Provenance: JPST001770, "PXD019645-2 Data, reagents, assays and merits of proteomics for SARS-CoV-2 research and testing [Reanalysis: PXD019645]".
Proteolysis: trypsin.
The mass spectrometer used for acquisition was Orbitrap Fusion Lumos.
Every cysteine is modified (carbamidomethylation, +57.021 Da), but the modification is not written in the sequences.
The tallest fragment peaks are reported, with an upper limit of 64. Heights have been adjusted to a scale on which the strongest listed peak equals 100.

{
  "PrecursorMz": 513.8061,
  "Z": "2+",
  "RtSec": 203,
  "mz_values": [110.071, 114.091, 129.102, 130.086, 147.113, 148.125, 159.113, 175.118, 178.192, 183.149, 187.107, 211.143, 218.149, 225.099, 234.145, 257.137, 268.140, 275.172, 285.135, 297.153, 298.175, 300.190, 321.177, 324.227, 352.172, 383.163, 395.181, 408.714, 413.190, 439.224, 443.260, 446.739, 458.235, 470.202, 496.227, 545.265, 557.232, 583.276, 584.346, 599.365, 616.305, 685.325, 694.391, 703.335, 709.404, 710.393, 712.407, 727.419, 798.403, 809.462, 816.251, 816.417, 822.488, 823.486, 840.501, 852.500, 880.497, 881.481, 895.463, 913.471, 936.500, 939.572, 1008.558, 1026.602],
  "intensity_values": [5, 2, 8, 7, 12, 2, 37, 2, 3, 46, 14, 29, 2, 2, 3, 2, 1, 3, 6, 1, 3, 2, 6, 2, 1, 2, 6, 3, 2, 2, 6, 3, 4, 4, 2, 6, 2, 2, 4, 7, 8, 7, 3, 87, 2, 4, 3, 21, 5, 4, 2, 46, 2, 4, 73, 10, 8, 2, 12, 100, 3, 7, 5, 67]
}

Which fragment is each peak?
147.113 [y1]; 218.149 [y2]; 275.172 [y3]; 443.260 [y5]; 599.365 [y6]; 727.419 [y7]; 840.501 [y8]; 939.572 [y9]; 187.107 [b2]; 300.190 [b3]; 584.346 [b5]; 809.462 [b8]; 880.497 [b9]; 129.102 [y1-H2O]; 130.086 [y1-NH3]; 710.393 [y7-NH3]; 159.113 [a2]; 852.500 [a9]; 1026.602 [prec]; 297.153 [PAGA internal]

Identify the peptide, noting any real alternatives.
SVLQRPAGAK (prob. 99%)
Looks chimeric with: LPISASHSSK (2+), giving 211.143 [b2]; 234.145 [y2]; 321.177 [y3]; 324.227 [b3]; 458.235 [y4]; 545.265 [y5]; 616.305 [y6]; 703.335 [y7]; 816.417 [y8]; 913.471 [y9]